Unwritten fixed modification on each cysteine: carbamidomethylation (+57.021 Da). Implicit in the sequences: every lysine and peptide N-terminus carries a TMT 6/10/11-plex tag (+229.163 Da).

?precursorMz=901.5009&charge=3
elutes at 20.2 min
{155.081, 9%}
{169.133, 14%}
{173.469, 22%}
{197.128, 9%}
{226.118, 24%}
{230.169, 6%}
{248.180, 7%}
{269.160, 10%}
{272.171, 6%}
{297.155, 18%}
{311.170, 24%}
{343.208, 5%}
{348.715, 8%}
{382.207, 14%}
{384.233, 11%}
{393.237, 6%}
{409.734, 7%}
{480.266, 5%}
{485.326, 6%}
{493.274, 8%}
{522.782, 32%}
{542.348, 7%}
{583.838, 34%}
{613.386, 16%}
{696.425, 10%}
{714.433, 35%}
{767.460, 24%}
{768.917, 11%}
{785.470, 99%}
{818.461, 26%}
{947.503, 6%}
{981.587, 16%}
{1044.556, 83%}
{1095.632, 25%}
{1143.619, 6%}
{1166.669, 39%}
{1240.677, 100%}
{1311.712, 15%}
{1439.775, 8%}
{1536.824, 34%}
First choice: AALGATAPVNAPGAAPVPEGPLAHAPR (prob. 99%)
Molecular formula: C118[13C]4H197N34[15N]O34 | Bond coverage: 18 of 26 | Protein: Mitochondrial ATPase complex subunit ATP10 (CTHT_0009620, G0S0D4) | Position in protein: 60-86 | Stretches of unproven order: A1-L3, P8-V9, G13-A14, G20-A23, P26-R27
Assignments:
m/z 155.081: int PG
m/z 169.133: int PV-CO
m/z 197.128: int PV
m/z 226.118: int APG
m/z 230.169: tag ion
m/z 272.171: y2
m/z 297.155: int APGA
m/z 311.170: int PVN
m/z 343.208: y3
m/z 382.207: int APVN
m/z 409.734: y8++
m/z 480.266: y4
m/z 485.326: b3
m/z 493.274: int PGAAPV
m/z 522.782: y10++
m/z 542.348: b4
m/z 613.386: b5
m/z 696.425: b6-H2O
m/z 714.433: b6
m/z 767.460: b7-H2O
m/z 768.917: y16++
m/z 785.470: b7
m/z 818.461: y8
m/z 947.503: y9
m/z 981.587: b9
m/z 1044.556: y10
m/z 1095.632: b10
m/z 1143.619: y11
m/z 1166.669: b11
m/z 1240.677: y12
m/z 1311.712: y13
m/z 1439.775: y15
m/z 1536.824: y16

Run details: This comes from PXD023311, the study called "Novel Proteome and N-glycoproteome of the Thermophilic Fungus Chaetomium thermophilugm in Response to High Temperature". Material from Thermochaetoides thermophila was analysed. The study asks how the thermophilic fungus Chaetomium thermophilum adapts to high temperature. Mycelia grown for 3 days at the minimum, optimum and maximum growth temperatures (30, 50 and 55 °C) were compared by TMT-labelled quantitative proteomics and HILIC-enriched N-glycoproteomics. Enzyme used for proteolysis: trypsin. These are HCD spectra acquired on Q Exactive Plus.